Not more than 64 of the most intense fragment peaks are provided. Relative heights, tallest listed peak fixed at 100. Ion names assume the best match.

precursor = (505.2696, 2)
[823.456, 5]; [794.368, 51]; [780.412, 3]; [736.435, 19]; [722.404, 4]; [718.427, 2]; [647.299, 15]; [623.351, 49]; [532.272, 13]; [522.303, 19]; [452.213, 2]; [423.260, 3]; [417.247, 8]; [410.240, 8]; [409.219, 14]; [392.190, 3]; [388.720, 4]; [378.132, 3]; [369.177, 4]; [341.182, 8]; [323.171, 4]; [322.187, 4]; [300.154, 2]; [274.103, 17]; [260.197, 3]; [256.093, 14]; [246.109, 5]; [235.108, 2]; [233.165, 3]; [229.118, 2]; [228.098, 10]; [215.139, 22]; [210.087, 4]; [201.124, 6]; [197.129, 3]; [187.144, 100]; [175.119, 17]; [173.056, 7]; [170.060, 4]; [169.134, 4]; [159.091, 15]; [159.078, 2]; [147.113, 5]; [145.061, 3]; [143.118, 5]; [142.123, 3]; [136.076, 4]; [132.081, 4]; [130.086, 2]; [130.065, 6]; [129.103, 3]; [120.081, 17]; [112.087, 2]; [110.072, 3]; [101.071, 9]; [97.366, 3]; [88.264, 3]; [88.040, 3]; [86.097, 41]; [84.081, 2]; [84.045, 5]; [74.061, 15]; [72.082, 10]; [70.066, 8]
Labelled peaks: {"y1 +R": 175.119, "y2 +F": 322.187, "y3 +S": 409.219, "y4 +L": 522.303, "y5 +T": 623.351, "y6 +L": 736.435, "b2 +DG": 173.056, "b3 +T": 274.103, "y3-17": 392.190, "y6-18": 718.427, "y7-18^2": 410.240, "b3-18": 256.093, "b4-18": 369.177, "a1": 88.040, "a2": 145.061, "a3": 246.109, "immonium T": 74.061, "immonium L/I": 86.097, "immonium R-17": 112.087, "immonium F": 120.081}
Ranked matches:
#1 DGTLTLSFR (0.99)
Mods: none; Elemental formula: C44H72N12O15; Calculated mass: 1008.5240 Da; Share of listed intensity explained: 41%; Source protein: Aminopeptidase N (Pden_4053, A1B9C5); Residues: 445-453; Neutral mass: 1008.525 Da; Order not shown by the fragments: D1-G2

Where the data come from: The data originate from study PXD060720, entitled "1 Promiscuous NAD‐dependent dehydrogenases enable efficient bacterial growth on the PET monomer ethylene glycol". Organism: Paracoccus denitrificans SD1. Sample details: material: cells. Peptides were produced with trypsin as the protease. Acquisition details: instrument Orbitrap Exploris 480, fragmentation HCD.